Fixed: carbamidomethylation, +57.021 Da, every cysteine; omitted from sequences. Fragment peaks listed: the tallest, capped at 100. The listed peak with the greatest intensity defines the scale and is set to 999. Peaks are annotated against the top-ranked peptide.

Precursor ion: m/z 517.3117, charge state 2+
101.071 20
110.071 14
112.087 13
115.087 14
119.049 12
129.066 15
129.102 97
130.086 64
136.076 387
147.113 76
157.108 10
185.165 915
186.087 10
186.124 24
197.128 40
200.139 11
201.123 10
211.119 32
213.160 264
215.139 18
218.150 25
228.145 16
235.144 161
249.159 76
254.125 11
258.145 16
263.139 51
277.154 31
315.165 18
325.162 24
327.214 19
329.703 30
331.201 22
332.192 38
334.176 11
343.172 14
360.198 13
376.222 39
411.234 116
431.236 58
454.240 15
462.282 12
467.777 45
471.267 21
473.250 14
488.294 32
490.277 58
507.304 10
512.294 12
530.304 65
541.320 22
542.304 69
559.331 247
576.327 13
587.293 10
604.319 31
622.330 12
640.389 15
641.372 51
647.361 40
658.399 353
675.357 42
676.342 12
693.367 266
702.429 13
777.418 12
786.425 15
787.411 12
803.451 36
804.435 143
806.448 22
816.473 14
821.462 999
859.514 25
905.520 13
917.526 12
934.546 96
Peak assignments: 147.11 (y1 +K), 218.15 (y2 +A), 332.19 (y3 +N), 488.29 (y4 +R), 559.33 (y5 +A), 658.40 (y6 +V), 329.70 (y6(2+)), 821.46 (y7 +Y), 411.23 (y7(2+)), 934.55 (y8 +I), 467.78 (y8(2+)), 213.16 (b2 +VI), 376.22 (b3 +Y), 702.43 (b6 +VAR), 816.47 (b7 +N), 129.10 (y1-18), 130.09 (y1-17), 200.14 (y2-18), 201.12 (y2-17), 315.17 (y3-17), 471.27 (y4-17), 542.30 (y5-17), 641.37 (y6-17), 804.44 (y7-17), 917.53 (y8-17), 185.17 (a2), 186.09 (int(NA)), 228.15 (int(AR)), 235.14 (int(YV-28)), 249.16 (int(IY-28)), 263.14 (int(YV)), 277.15 (int(IY)), 327.21 (int(VAR)), 334.18 (int(YVA)), 490.28 (int(YVAR)), 112.09 (imm. R-17), 136.08 (imm. Y)
First choice: VIYVARNAK [secure, 99%]
PTMs: none
Molecular formula: C47H80N14O12
Intensity explained: 81%
Cleavages seen: 8 of 8
Precursor neutral mass: 1032.609 Da

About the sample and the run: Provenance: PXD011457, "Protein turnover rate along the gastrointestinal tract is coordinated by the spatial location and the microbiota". The sample under study is from Mus musculus. Conditions of this sample: fraction: SAX fraction pH 11. Cleavage enzyme: trypsin. MS2 fragmentation method: HCD.